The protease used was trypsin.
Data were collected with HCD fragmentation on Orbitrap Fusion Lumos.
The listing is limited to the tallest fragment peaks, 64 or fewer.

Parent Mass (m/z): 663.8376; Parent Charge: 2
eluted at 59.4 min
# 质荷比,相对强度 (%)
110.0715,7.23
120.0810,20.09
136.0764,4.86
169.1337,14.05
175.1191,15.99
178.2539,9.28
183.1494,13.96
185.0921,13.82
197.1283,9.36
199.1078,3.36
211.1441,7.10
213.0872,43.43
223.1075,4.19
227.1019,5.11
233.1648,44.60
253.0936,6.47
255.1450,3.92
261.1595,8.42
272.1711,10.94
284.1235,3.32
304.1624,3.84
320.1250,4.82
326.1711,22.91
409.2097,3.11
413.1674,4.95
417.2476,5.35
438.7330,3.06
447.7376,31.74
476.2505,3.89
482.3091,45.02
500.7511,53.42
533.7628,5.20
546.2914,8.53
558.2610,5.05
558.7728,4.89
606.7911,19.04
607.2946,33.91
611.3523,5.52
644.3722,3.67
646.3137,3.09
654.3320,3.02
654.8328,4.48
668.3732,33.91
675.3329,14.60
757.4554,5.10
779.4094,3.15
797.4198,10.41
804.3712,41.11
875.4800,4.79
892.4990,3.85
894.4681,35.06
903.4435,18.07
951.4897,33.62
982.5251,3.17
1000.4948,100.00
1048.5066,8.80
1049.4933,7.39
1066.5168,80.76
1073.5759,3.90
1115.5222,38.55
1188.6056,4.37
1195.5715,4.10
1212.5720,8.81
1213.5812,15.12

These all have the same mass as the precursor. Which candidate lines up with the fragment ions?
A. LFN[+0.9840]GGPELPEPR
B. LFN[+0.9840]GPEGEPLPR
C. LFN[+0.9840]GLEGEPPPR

B, i.e. LFN[+0.9840]GPEGEPLPR.

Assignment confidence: 99%
Ions assigned: 120.0810 F immonium | 175.1191 y1 | 183.1494 internal-PL-CO | 199.1078 internal-PE-CO | 211.1441 internal-PL | 227.1019 internal-PE | 233.1648 a2 | 255.1450 y2-NH3 | 261.1595 b2 | 272.1711 y2 | 284.1235 internal-GPE | 320.1250 internal-FN[+0.9840]G | 413.1674 internal-PEGE | 438.7330 y8-H2O++ | 447.7376 y8++ | 476.2505 y9++ | 482.3091 y4 | 533.7628 y10++ | 607.2946 y11++ | 611.3523 y5 | 654.8328 prec-H2O++ | 668.3732 y6 | 779.4094 y7-H2O | 797.4198 y7 | 894.4681 y8 | 951.4897 y9 | 1048.5066 y10-H2O | 1049.4933 y10-NH3 | 1066.5168 y10 | 1195.5715 y11-H2O | 1213.5812 y11